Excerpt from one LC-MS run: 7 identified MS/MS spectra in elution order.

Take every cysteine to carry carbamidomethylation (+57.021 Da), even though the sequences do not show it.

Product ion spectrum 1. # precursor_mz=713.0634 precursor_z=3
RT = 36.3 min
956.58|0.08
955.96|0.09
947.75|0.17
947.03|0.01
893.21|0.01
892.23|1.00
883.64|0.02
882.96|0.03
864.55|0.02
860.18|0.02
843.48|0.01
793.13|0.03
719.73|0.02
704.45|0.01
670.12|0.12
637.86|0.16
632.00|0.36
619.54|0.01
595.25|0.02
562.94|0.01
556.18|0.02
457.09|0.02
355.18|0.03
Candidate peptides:
1. LIQPTFVTM(+15.99)HPVEISPLAK (fairly confident, 90%)
Labelled peaks: 892.23 y_16 2+, 637.86 y_17 3+, 670.12 y_12 2+, 955.96 y_17 2+, 355.18 b_3, 882.96 y_16-H2O 2+, 793.13 y_14 2+, 719.73 y_13 2+, 595.25 y_16 3+

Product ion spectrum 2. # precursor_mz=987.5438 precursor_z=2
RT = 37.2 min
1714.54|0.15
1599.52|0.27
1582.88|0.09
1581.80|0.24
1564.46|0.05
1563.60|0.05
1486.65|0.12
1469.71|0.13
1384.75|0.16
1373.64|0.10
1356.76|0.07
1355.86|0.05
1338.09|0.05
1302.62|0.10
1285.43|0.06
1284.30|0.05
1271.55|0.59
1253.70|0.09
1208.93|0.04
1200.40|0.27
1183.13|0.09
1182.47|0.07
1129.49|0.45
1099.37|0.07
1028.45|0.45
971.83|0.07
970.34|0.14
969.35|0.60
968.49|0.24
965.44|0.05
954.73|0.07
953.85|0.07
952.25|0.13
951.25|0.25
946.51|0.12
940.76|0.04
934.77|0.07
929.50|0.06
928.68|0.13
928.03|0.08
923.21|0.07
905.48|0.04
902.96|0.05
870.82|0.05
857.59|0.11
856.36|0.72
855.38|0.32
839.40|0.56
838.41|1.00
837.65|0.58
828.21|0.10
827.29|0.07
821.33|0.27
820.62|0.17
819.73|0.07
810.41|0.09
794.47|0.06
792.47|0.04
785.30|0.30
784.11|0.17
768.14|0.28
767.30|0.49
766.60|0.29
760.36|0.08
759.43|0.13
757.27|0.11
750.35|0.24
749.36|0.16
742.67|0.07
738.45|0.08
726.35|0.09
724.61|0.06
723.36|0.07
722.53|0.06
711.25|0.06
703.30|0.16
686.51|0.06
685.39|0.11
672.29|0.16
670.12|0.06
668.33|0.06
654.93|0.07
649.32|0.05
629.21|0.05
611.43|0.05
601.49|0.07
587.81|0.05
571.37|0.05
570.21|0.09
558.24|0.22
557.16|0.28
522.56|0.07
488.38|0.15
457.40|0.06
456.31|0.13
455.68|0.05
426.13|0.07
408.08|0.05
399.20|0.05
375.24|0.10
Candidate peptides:
1. VFNQTIAATGNNAALLDLK (confident, 99%)
Labelled peaks: 1271.55 y_13, 1028.45 y_10, 1129.49 y_11, 855.38 y_17-H2O 2+, 1200.40 y_12, 1581.80 b_16-H2O, 703.30 b_6, 672.29 y_6, 1384.75 y_14, 488.38 y_4, 1469.71 b_15-NH3, 1486.65 b_15, 946.51 b_9, 757.27 b_7-NH3, 685.39 b_6-H2O, 828.21 b_8-NH3, 375.24 y_3, 1373.64 b_14, 1302.62 b_13, 1582.88 b_16-H2O isotope, 726.35 y_7-NH3, 1099.37 b_11-H2O, 827.29 b_8-H2O, 1182.47 y_12-H2O, 1285.43 b_13-NH3, 686.51 b_6-H2O isotope

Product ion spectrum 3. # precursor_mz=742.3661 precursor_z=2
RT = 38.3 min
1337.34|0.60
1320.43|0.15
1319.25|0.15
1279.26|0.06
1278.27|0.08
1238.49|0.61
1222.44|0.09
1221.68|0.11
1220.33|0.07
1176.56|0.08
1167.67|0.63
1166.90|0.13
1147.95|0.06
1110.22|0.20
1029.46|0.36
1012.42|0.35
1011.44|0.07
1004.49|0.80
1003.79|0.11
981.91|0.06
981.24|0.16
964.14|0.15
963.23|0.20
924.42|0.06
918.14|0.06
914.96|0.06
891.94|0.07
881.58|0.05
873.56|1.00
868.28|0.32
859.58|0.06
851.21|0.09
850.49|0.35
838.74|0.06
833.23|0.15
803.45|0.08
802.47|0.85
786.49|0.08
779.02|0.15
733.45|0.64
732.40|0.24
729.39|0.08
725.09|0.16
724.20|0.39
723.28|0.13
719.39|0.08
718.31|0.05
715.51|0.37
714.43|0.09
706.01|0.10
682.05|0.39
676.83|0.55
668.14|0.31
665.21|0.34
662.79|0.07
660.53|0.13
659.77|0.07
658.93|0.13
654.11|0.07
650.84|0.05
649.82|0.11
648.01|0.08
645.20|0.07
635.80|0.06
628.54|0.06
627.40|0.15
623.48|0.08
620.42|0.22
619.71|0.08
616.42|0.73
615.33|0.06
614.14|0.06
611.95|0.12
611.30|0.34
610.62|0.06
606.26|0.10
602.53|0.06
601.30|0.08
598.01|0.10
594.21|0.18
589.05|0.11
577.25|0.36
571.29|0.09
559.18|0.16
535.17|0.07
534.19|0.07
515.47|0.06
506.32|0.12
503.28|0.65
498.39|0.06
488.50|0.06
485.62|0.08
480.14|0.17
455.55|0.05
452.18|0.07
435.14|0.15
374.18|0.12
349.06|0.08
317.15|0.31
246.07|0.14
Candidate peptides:
1. MNAYMASVIEQVK (confident, 99%)
Labelled peaks: 873.56 y_8, 802.47 y_7, 1004.49 y_9, 616.42 y_5, 503.28 y_4, 733.45 prec-H2O 2+, 1167.67 y_10, 1238.49 y_11 or b_11, 676.83 y_12 2+, 682.05 b_6, 715.51 y_6, 611.30 b_5, 868.28 b_8, 317.15 b_3, 594.21 b_5-NH3, 480.14 b_4, 246.07 b_2 or y_2, 374.18 y_3, 1221.68 y_11-NH3 or b_11-NH3, 851.21 b_8-NH3, 803.45 y_7 isotope, 452.18 a_4

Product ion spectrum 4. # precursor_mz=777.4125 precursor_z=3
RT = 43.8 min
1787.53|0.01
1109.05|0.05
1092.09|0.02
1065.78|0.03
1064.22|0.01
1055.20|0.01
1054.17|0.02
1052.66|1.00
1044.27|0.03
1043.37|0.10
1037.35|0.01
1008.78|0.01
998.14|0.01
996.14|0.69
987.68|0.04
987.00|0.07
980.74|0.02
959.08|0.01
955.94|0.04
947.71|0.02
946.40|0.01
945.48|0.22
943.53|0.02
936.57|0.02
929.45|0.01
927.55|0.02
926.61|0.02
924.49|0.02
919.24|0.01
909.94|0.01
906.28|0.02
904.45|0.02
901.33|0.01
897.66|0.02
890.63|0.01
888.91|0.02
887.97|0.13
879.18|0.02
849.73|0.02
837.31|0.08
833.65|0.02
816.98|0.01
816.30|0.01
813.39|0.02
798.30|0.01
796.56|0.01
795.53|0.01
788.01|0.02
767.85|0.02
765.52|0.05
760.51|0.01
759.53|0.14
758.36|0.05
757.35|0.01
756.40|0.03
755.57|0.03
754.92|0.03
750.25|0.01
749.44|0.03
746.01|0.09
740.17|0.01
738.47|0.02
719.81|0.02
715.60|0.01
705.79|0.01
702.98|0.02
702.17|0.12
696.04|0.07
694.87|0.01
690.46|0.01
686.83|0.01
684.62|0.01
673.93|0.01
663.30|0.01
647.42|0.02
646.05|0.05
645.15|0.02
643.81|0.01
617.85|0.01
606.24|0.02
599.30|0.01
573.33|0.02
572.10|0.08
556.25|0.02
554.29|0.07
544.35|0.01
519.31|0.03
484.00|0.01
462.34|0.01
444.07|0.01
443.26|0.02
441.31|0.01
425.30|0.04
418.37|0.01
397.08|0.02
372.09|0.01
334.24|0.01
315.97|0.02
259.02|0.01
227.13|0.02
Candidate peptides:
1. LLITDTVGNLRDDANSLVTDGK (confident, 99%)
Labelled peaks: 1052.66 y_20 2+, 996.14 y_19 2+, 945.48 y_18 2+, 759.53 y_14 2+, 887.97 y_17 2+, 702.17 y_20 3+ or y_13 2+, 1043.37 y_20-H2O 2+, 837.31 y_16 2+, 987.00 y_19-H2O 2+, 646.05 y_12 2+, 1109.05 y_21 2+, 955.94 b_18 2+, 749.44 b_14 2+, 519.31 y_5, 738.47 b_7-H2O, 906.28 b_17 2+, 936.57 y_18-H2O 2+

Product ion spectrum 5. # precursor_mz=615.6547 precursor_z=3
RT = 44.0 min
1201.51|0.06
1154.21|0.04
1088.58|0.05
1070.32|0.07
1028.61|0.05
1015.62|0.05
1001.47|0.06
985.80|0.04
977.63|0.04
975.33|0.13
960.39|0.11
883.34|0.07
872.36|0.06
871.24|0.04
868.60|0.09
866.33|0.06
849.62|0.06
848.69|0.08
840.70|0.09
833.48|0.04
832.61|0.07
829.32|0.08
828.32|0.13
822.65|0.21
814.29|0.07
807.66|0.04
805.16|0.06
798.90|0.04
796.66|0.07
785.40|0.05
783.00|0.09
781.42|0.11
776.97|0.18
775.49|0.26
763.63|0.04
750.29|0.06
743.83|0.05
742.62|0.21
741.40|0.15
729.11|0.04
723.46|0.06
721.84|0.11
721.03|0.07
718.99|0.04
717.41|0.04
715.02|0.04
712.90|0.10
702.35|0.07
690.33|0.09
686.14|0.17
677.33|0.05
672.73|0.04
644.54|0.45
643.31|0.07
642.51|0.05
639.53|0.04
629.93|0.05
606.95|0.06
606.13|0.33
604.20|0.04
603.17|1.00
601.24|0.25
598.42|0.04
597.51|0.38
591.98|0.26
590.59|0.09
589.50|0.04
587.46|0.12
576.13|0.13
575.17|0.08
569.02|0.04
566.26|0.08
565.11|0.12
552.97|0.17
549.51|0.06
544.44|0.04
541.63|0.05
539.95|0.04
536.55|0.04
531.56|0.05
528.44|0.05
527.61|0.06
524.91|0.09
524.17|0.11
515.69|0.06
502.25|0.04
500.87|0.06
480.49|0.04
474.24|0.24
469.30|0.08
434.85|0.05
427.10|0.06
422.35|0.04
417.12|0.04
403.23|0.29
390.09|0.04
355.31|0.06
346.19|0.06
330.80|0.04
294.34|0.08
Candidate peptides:
1. VTESPGGLMESLGLAGAGAK (confident, 99%)
Labelled peaks: 644.54 y_8, 403.23 y_5, 601.24 b_12 2+, 474.24 y_6, 776.97 b_17-H2O 2+, 552.97 y_12 2+, 741.40 b_8, 587.46 y_7, 721.84 b_15 2+, 712.90 b_15-H2O 2+, 346.19 y_4, 1201.51 b_12, 872.36 b_9, 1001.47 b_10, 1088.58 b_11, 715.02 y_16 2+, 417.12 b_4

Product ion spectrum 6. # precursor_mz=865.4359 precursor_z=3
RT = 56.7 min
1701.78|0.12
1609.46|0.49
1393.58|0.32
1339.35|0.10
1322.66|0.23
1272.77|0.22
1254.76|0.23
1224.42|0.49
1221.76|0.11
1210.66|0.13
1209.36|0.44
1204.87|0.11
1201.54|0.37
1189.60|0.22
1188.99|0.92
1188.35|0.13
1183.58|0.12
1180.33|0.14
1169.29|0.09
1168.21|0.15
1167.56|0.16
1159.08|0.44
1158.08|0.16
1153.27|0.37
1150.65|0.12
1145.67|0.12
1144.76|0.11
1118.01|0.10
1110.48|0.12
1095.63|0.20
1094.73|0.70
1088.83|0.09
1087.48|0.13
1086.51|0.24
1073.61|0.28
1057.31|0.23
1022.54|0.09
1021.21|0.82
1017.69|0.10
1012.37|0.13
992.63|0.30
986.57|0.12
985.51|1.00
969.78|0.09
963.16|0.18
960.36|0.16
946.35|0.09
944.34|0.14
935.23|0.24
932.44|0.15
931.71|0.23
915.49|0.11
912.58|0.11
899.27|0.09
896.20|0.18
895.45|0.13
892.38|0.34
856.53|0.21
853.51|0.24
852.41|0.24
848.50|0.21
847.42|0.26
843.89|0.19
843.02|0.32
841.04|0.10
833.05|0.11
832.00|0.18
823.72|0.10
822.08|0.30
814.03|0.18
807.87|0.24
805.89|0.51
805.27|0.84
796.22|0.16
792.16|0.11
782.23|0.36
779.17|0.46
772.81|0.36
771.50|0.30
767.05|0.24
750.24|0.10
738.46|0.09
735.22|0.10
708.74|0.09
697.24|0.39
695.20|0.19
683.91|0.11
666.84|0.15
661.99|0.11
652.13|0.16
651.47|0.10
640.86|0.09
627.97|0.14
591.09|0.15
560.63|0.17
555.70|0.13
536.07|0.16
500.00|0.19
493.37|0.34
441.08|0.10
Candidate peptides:
1. IFQFGDAIAM(+15.99)VLADTPEQAEAAAAK (confident, 99%)
Labelled peaks: 985.51 y_10, 1188.99 b_23 2+, 805.27 b_15 2+, 1224.42 b_24 2+, 1609.46 b_15, 779.17 b_7, 1209.36 b_11, 697.24 b_13 2+, 1153.27 b_22 2+, 1201.54 y_12, 493.37 y_10 2+, 892.38 b_8, 1393.58 b_13, 1086.51 y_11, 1322.66 b_12, 1167.56 y_23 2+, 536.07 b_4, 944.34 y_19 2+, 1087.48 y_11 isotope, 986.57 y_10 isotope, 1110.48 b_10, 661.99 b_12 2+, 1118.01 b_21 2+, 946.35 b_9-NH3

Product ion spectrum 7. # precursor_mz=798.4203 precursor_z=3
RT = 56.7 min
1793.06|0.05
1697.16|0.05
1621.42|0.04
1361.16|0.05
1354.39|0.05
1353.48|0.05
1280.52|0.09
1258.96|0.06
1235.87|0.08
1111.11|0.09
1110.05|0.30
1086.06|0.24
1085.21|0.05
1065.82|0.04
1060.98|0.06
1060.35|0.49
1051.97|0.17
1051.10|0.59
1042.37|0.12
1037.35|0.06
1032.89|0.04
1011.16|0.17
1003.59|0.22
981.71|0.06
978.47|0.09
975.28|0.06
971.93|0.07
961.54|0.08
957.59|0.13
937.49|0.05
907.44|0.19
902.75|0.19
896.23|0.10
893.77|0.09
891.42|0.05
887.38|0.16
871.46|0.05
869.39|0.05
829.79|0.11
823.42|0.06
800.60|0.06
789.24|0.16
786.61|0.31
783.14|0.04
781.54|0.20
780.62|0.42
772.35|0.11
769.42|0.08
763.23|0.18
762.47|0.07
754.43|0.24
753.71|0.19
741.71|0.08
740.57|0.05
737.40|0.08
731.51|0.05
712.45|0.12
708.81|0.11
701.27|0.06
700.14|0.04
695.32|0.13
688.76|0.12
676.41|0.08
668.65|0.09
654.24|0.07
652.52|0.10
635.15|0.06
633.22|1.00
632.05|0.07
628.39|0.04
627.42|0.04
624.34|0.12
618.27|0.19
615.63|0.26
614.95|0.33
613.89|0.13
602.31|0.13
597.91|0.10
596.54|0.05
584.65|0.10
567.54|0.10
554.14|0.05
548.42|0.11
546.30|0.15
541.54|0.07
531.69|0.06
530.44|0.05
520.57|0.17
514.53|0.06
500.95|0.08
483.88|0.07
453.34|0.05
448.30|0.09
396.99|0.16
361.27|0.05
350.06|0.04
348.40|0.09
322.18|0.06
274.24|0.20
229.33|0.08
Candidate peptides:
1. EYPAEFIQTGVSAIDGLNTLVR (fairly confident, 90%)
Labelled peaks: 1051.10 y_20 2+, 1060.35 b_20 2+, 1110.05 b_21 2+, 274.24 y_2, 902.75 y_17 2+, 753.71 b_14 2+, 618.27 b_11 2+, 887.38 y_8, 602.31 y_5, 772.35 y_7 or y_15 2+, 708.81 y_14 2+, 978.47 b_8, 500.95 y_9 2+, 737.40 b_6, 961.54 b_8-NH3, 869.39 y_8-H2O

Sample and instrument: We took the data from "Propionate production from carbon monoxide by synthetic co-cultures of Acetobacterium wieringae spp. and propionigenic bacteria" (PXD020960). Organisms in this study: Acetobacterium wieringae and Anaerotignum neopropionicum DSM 3847. Recorded for this sample: strain: Acetobacterium wieringae strain JM + Anaerotignum neopropionicum DSM 3847; material: cell pellet; treatment: carbon monoxide with 20 mM acetate; medium: basal medium with 1 mM formate, 0.1 g/L yeast extract, 20 mM acetate, CO/N2/CO2 (50:30:20) headspace; time: day 15; extract: SDS lysate, in-gel trypsin digest; fraction: gel slice 2. The proteins underwent trypsin digestion. Run on LTQ Orbitrap, fragmented with CID. Fragment m/z values are accurate only to about 0.5.